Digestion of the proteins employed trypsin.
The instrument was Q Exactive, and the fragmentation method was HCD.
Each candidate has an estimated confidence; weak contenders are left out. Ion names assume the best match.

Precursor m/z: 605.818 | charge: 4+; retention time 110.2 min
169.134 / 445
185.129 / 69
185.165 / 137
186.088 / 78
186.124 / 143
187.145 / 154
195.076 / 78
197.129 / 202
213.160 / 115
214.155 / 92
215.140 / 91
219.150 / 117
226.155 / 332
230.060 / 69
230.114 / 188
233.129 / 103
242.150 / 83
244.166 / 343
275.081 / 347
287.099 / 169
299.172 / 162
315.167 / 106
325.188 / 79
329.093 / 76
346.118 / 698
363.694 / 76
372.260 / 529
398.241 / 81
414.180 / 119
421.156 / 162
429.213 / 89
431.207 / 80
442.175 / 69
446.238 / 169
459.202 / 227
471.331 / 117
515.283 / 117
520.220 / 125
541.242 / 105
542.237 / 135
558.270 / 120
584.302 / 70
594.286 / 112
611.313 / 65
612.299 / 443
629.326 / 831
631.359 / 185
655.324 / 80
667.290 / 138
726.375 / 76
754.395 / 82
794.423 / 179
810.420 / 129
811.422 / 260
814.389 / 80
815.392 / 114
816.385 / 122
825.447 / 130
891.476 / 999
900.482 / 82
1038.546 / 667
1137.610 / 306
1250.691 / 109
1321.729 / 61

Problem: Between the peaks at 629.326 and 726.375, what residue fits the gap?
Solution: Delta = 97.049; match: proline (P) (residue mass 97.053).

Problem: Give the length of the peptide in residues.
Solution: It contains 21 residues.

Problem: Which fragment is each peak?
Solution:
mz,ion
372.260,y_3 +PKK
471.331,y_4 +V
631.359,y_5 +C[Carbamidomethyl]
794.423,y_6 +Y
891.476,y_7 +P
446.238,y_7++
1038.546,y_8 +F
1137.610,y_9 +V
1250.691,y_10 +L
1321.729,y_11 +A
186.124,b_2 +GK
315.167,b_3 +E
515.283,b_5 +SL
629.326,b_6 +N
726.375,b_7 +P
363.694,b_7++
825.447,b_8 +V
611.313,b_6-H2O
612.299,b_6-NH3
169.134,internal PV-CO
185.129,internal AL
185.165,internal LV-CO
186.088,internal NA
197.129,internal PV
213.160,internal LV
226.155,internal PK
275.081,internal C[Carbamidomethyl]N
299.172,internal NAL
325.188,internal LNP
346.118,internal C[Carbamidomethyl]NA
398.241,internal NALV
421.156,internal PYC[Carbamidomethyl]
459.202,internal C[Carbamidomethyl]NAL
520.220,internal PYC[Carbamidomethyl]V
542.237,internal PVC[Carbamidomethyl]NA
655.324,internal PVC[Carbamidomethyl]NAL

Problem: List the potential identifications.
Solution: GKESLNPVC[Carbamidomethyl]NALVFPYC[Carbamidomethyl]VPKK
Certainty: very strong